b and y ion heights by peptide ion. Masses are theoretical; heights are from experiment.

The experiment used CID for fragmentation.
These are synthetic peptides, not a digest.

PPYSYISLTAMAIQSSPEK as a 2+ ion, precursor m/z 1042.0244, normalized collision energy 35
358.176; 14 b3
373.208; 26 y3
445.208; 10 b4
460.240; 15 y4
531.268; 5 y10 2+
547.272; 17 y5
608.271; 26 b5
638.334; 6 y12 2+
675.331; 29 y6
721.356; 58 b6
738.392; 10 y14 2+
788.415; 61 y7
808.388; 19 b7
859.452; 39 y8
863.440; 8 y16 2+
921.472; 49 b8
990.492; 49 y9
993.498; 16 y18 2+
1022.519; 21 b9
1061.530; 40 y10
1093.556; 14 b10
1162.577; 77 y11
1224.597; 9 b11
1275.661; 31 y12
1295.634; 19 b12
1362.693; 100 y13
1408.718; 14 b13
1475.777; 41 y14
1536.777; 4 b14
1623.809; 9 b15
1638.841; 12 y15
1710.841; 8 b16
1725.873; 13 y16
1807.894; 7 b17
1888.936; 5 y17
1936.936; 17 b18
1985.989; 2 y18

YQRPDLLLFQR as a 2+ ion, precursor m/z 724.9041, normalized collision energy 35
292.129; 5 b2
303.178; 2 y2
330.659; 1 b5 2+
387.201; 1 b6 2+
395.253; 3 y6 2+
443.743; 1 b7 2+
448.230; 17 b3
450.246; 7 y3
500.285; 1 b8 2+
501.293; 1 y8 2+
545.283; 1 b4
563.330; 10 y4
573.819; 2 b9 2+
579.343; 6 y9 2+
637.848; 1 b10 2+
643.372; 7 y10 2+
660.310; 96 b5
676.414; 9 y5
773.394; 6 b6
789.498; 100 y6
886.478; 14 b7
904.525; 4 y7
999.562; 24 b8
1001.578; 76 y8
1146.631; 13 b9
1157.679; 1 y9
1274.689; 15 b10
1285.738; 1 y10

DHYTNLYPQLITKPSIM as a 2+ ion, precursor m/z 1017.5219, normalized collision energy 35
350.174; 1 y3
416.156; 6 b3
447.227; 18 y4
517.204; 3 b4
564.328; 1 y10 2+
566.757; 1 b9 2+
575.322; 9 y5
623.299; 1 b10 2+
631.247; 4 b5
645.860; 1 y11 2+
676.370; 15 y6
679.841; 1 b11 2+
702.402; 1 y12 2+
730.364; 1 b12 2+
744.331; 34 b6
759.423; 1 y13 2+
789.454; 14 y7
794.412; 1 b13 2+
842.938; 2 b14 2+
886.454; 5 b15 2+
891.479; 4 y15 2+
902.538; 7 y8
907.394; 96 b7
942.996; 34 b16 2+
960.008; 12 y16 2+
1004.447; 1 b8
1030.597; 1 y9
1127.649; 100 y10
1132.506; 6 b9
1245.590; 18 b10
1290.713; 32 y11
1358.674; 26 b11
1403.797; 6 y12
1459.722; 9 b12
1517.840; 7 y13
1587.817; 24 b13
1618.887; 10 y14
1771.901; 1 b15
1781.951; 7 y15
1884.985; 1 b16

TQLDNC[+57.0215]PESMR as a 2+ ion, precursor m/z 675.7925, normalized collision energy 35
230.114; 32 b2
306.159; 6 y2
310.147; 1 y5 2+
343.198; 13 b3
390.162; 1 y6 2+
393.191; 15 y3
447.184; 3 y7 2+
458.225; 10 b4
522.234; 3 y4
561.239; 12 y9 2+
572.267; 13 b5
619.287; 83 y5
625.269; 7 y10 2+
732.298; 21 b6
779.317; 28 y6
829.351; 1 b7
893.360; 30 y7
958.393; 7 b8
1008.387; 54 y8
1045.426; 4 b9
1121.471; 100 y9
1176.466; 9 b10
1249.530; 1 y10

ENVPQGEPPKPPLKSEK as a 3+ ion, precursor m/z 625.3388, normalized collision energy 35
182.097; 1 y3 2+
244.093; 5 b2
246.145; 1 y4 2+
276.155; 1 y2
343.161; 6 b3
351.213; 1 y6 2+
363.187; 1 y3
399.740; 4 y7 2+
440.214; 1 b4
463.787; 1 y8 2+
491.282; 1 y4
538.772; 2 b10 2+
560.840; 67 y10 2+
568.273; 4 b5
587.299; 2 b11 2+
604.366; 11 y5
653.872; 22 y12 2+
692.367; 1 b13 2+
701.419; 2 y6
717.901; 6 y13 2+
754.337; 3 b7
756.414; 1 b14 2+
766.428; 100 y14 2+
798.472; 5 y7
815.962; 13 y15 2+
851.389; 1 b8
864.452; 3 b16 2+
872.983; 2 y16 2+
926.567; 1 y8
948.442; 1 b9
1023.620; 1 y9
1076.537; 1 b10
1120.672; 1 y10
1306.737; 1 y12

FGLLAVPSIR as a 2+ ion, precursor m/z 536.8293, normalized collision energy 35
175.119; 1 y1
205.097; 4 b2
286.182; 1 y5 2+
288.203; 1 y2
318.181; 30 b3
321.700; 1 y6 2+
375.235; 2 y3
378.242; 1 y7 2+
431.265; 30 b4
434.784; 7 y8 2+
463.295; 1 y9 2+
472.288; 100 y4
502.302; 43 b5
571.356; 67 y5
601.371; 65 b6
642.393; 93 y6
698.424; 1 b7
755.477; 33 y7
785.456; 1 b8
868.561; 2 y8
898.540; 1 b9
925.583; 1 y9

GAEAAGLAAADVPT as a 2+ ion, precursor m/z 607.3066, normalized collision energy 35
217.118; 40 y2
258.108; 1 b3
316.187; 5 y3
329.146; 3 b4
400.183; 12 b5
431.214; 4 y4
457.204; 3 b6
502.251; 16 y5
570.288; 46 b7
573.288; 20 y6
641.325; 26 b8
644.325; 45 y7
712.362; 27 b9
757.409; 3 y8
783.400; 16 b10
814.430; 18 y9
885.468; 7 y10
898.427; 12 b11
956.505; 3 y11
997.495; 100 b12
1085.547; 1 y12
1094.548; 1 b13
1156.584; 1 y13

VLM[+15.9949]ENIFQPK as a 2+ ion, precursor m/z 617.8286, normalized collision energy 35
213.160; 6 b2
244.166; 62 y2
316.692; 4 y5 2+
360.195; 11 b3
372.224; 30 y3
438.235; 1 y7 2+
489.238; 27 b4
511.752; 99 y8 2+
519.293; 61 y4
568.294; 45 y9 2+
603.281; 42 b5
632.377; 20 y5
716.365; 38 b6
746.420; 29 y6
863.433; 38 b7
875.462; 40 y7
991.492; 100 b8
1022.498; 38 y8
1088.544; 14 b9
1135.582; 1 y9

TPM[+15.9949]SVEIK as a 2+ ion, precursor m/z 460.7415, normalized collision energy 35
147.113; 5 y1
199.108; 8 b2
260.197; 49 y2
288.174; 1 y5 2+
346.143; 2 b3
361.691; 18 y6 2+
389.239; 5 y3
410.218; 100 y7 2+
433.175; 2 b4
488.308; 4 y4
532.244; 3 b5
575.340; 19 y5
661.286; 40 b6
722.375; 23 y6
774.370; 5 b7
819.428; 4 y7